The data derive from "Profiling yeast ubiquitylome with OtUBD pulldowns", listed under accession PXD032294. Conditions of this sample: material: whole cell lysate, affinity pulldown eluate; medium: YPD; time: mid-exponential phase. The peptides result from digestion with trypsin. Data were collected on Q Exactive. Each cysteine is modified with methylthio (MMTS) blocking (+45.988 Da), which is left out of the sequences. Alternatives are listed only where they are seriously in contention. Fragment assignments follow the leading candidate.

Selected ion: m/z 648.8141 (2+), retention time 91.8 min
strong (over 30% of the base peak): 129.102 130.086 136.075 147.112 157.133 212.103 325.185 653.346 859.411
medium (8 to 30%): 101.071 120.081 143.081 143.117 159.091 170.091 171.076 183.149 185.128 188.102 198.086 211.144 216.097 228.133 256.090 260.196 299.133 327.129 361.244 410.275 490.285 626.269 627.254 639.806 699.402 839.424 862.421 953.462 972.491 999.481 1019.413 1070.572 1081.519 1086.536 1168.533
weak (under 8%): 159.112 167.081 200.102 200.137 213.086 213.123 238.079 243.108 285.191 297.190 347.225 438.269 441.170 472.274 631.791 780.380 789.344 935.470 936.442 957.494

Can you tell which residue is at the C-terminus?
Lysine, written K.

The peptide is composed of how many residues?
Residue count: 11.

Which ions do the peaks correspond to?
147.112 [y1 +K]; 260.196 [y2 +I]; 361.244 [y3 +T]; 490.285 [y4 +E]; 653.346 [y5 +Y]; 839.424 [y6 +W]; 953.462 [y7 +N]; 1081.519 [y9 +GA]; 216.097 [b2 +QS]; 129.102 [y1-H2O]; 130.086 [y1-NH3]; 472.274 [y4-H2O]; 935.470 [y7-H2O]; 936.442 [y7-NH3]; 198.086 [b2-H2O]; 256.090 [b3-NH3]; 327.129 [b4-NH3]; 441.170 [b5-NH3]; 626.269 [b6-H2O]; 627.254 [b6-NH3]; 1019.413 [b9-H2O]; 101.071 [a1]; 188.102 [a2]; 639.806 [precursor-H2O²⁺]; 243.108 [int(GAN)]; 136.075 [imm(Y)]; 159.091 [imm(W)]

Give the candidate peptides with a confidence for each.
  QSGANWYETIK (prob. 99%)